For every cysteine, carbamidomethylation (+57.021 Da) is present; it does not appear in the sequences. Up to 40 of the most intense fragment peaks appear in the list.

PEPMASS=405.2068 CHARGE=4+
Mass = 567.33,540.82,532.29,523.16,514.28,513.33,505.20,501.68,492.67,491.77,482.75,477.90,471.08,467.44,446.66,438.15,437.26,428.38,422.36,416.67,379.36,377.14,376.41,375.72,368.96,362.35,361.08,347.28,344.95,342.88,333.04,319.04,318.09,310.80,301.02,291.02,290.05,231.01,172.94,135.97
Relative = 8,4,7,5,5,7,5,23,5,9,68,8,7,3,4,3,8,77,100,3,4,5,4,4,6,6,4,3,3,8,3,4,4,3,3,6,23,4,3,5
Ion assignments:
- y5+, 567.33
- y8++, 477.90
- y9++, 513.33
- y11+++, 428.38
- y12+++, 482.75
- y13+++, 501.68
- b2+, 172.94
- a4+, 437.26
Candidate peptides:
- DGYEKACQVAVKHL, 90%
PTMs: only the fixed ones | Elemental formula: C70H112N20O22S | Calculated mass: 1616.7981 Da | Precursor mass error: +0.0 ppm | Cleavages seen: 6 of 13 | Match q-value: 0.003 | Source protein: T-complex protein 1 subunit epsilon (cct5, Q9UTM4) | Location: 137-150 | Protein's organism: Schizosaccharomyces pombe | Order taken from the database: E4-K5, C7-V9, A10-L14

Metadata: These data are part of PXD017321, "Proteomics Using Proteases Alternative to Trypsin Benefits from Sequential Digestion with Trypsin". This one is from Schizosaccharomyces pombe OY26. Recorded for this sample: strain: oy26; material: whole cell lysate; extract: in-gel digest with AspN. Digestion was done with Asp-N. Instrument: LTQ Orbitrap Elite (fragmentation by CID). Fragment tolerance: 0.5 m/z.